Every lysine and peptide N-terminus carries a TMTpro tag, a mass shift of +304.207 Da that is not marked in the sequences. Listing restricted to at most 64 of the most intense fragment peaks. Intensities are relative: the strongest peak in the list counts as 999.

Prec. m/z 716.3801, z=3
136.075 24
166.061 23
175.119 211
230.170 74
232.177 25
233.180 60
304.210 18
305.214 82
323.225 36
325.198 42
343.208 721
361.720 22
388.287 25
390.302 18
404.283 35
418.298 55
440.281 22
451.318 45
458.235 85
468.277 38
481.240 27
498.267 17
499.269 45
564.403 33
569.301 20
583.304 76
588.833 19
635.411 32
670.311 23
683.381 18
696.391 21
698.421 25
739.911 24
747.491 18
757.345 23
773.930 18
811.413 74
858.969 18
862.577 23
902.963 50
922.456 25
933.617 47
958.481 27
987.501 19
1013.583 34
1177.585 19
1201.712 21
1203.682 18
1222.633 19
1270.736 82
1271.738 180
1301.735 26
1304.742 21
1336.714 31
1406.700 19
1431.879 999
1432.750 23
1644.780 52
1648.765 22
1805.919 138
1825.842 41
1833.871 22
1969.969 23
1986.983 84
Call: YDLDFKSPDDPAR
Posterior probability: 0.99
Calculated monoisotopic mass: 2146.1192 Da
Bonds covered: 10 of 12
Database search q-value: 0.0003
From protein: Beta-enolase (Eno3, P21550)
Position in protein: 257-269
Precursor neutral mass: 2146.118 Da
Fragment matches: {"136.075": "imm. Y", "175.119": "y1", "305.214": "intact tag", "325.198": "y3-H2O", "343.208": "y3", "440.281": "a1", "458.235": "y4", "468.277": "b1", "583.304": "b2", "670.311": "y6", "696.391": "b3", "757.345": "y7", "811.413": "b4", "902.963": "b10²⁺", "958.481": "b5", "1336.714": "y9"}

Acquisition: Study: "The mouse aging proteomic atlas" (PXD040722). The sample derives from Mus musculus. Experimental condition: strain: C57BL/6J; genotype: wild type; mixed in run: ages 6, 15, 24 and 30 months. Proteins were digested with trypsin. Mass spectrometer used: Orbitrap Fusion Lumos.